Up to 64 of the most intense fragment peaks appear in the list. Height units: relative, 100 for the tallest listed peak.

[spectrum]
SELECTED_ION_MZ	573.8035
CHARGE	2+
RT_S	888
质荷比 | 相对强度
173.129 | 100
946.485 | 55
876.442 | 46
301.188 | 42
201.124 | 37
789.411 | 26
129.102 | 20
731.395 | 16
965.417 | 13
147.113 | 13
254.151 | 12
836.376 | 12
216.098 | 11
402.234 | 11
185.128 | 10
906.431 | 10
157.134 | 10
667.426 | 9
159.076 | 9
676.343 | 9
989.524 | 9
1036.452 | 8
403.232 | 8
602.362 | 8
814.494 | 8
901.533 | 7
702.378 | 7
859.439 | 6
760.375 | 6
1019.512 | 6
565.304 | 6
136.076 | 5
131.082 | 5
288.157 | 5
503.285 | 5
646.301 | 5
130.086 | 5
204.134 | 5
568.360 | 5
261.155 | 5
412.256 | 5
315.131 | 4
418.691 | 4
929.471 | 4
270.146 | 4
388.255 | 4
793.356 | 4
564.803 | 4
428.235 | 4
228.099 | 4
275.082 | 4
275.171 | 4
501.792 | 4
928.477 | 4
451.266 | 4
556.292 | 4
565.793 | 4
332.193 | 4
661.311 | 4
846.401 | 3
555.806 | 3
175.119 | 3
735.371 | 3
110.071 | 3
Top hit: TVSQESLTPGK - very high, 99%
Mods: none | Molecular formula: C48H83N13O19 | Cleavages seen: 7 of 10 | Residues whose order the peaks leave open: T1-V2, E5-L7
Ion assignments:
y1	147.113
y2	204.134
y3	301.188
y4	402.234
y7	731.395
y9	946.485
b2	201.124
b3	288.157
y1-H2O	129.102
y1-NH3	130.086
y9-H2O	928.477
b3-H2O	270.146
a2	173.129
precursor-H2O++	564.803
internal-SQ	216.098

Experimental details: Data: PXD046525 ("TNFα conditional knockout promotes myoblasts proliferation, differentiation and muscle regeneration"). The sample was taken from Mus musculus. Conditions of this sample: material: primary myoblasts; genotype: floxed control (Tnf flox); time: 2 days differentiation; extract: nuclear protein fraction. Peptides were produced with trypsin as the protease. For these measurements the instrument was Orbitrap Exploris 480 and fragmentation was done by HCD.